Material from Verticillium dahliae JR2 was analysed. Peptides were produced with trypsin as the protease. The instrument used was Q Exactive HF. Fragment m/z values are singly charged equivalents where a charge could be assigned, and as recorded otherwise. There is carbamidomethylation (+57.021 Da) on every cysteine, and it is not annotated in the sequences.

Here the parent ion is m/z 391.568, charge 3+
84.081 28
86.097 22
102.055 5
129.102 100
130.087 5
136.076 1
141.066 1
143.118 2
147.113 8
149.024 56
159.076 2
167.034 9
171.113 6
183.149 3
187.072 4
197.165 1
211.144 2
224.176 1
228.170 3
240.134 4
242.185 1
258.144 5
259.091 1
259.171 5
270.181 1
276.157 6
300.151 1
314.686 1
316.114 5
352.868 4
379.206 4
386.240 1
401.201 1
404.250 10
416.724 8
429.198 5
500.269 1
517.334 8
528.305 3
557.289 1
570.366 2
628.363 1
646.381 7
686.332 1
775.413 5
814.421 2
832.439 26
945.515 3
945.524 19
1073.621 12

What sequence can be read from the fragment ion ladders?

Precursor (3+) at m/z 391.568: neutral mass 1171.682 Da.

The y series is read from the C-terminus and starts from water plus a proton (19.018):
y1 147.113: +128.095 = K
y2 276.157: +129.044 = E
y3 404.250: +128.093 = K
y4 517.334: +113.084 = L/I
y5 646.381: +129.047 = E
y6 775.413: +129.032 = E
y7 832.439: +57.026 = G
y8 945.524: +113.085 = L/I
y9 1073.621: +128.097 = K
Whole peptide (MH+) minus the last y ion: 99.07 = V

The spectrum is assigned to VKLGEEIKEK, calculated mass 1171.681 Da. The masses do not tell L from I, so that choice is not read from the ladders.

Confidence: firm, 99%
Labelled peaks:
147.113: y1
276.157: y2
404.250: y3
517.334: y4
259.171: y4^2
646.381: y5
775.413: y6
832.439: y7
416.724: y7^2
945.524: y8
1073.621: y9
228.170: b2
129.102: y1-H2O
130.087: y1-NH3
258.144: y2-H2O
386.240: y3-H2O
628.363: y5-H2O
314.686: y5-H2O^2
379.206: y6-H2O^2
528.305: y9-H2O^2
211.144: b2-NH3
316.114: internal-GEE
429.198: internal-LGEE
500.269: internal-EEIK
84.081: immonium K-NH3
86.097: immonium L/I
102.055: immonium E